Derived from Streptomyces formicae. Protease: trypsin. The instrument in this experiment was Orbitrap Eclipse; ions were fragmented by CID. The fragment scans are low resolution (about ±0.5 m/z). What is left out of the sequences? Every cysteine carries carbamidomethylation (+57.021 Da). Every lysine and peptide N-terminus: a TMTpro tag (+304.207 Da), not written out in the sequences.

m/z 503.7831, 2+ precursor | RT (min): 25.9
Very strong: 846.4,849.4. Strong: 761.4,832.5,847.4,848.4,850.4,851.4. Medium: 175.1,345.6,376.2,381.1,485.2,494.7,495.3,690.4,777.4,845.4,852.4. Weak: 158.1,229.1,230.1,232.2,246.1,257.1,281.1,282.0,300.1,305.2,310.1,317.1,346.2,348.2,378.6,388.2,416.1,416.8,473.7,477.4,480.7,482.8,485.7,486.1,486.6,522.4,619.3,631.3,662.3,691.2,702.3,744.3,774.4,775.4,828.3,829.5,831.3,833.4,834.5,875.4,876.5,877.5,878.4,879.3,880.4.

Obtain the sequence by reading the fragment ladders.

Precursor: m/z 503.7831; charge: 2+; neutral mass: 1005.552 Da.

y ladder as read from the C-terminus, with water plus a proton (19.018) as the base:
y1 175.1: +156.1 = R
y3 317.1: +142.0 = maybe A + A
y4 388.2: +71.1 = A
y6 631.3: +243.1 = possibly D + Q, or E + N, or G + W, or R + S (order not shown)
Between the last y ion and the whole peptide (MH+): 375.3 = A with the terminal +304.21

b ions in order from the N-terminus, measured from a proton (1.007):
b1 376.2: +375.2 = A with the terminal +304.21
b3 619.3: +243.1 = possibly D + Q, or E + N, or G + W, or R + S (order not shown)
b4 690.4: +71.1 = A
b5 761.4: +71.0 = A
b6 832.5: +71.1 = A
Interval from the last b ion to the full peptide (MH+ less H2O): 156.0 = R

Partial sequence: A<gap 243.1>AAAR.

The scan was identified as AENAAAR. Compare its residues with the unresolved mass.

243.1 Da is EN, whose residues add up to 243.086.
Total: 1005.553 Da calculated, 1005.552 Da from the precursor.

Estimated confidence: 99%
Annotated peaks: 832.5 b6; 761.4 b5; 494.7 precursor-H2O^2+; 690.4 b4; 175.1 y1; 376.2 b1; 485.2 y5-NH3; 619.3 b3; 631.3 y6; 229.1 y2-NH3; 477.4 a2; 300.1 y3-NH3; 833.4 b6 iso1; 158.1 y1-NH3; 388.2 y4; 317.1 y3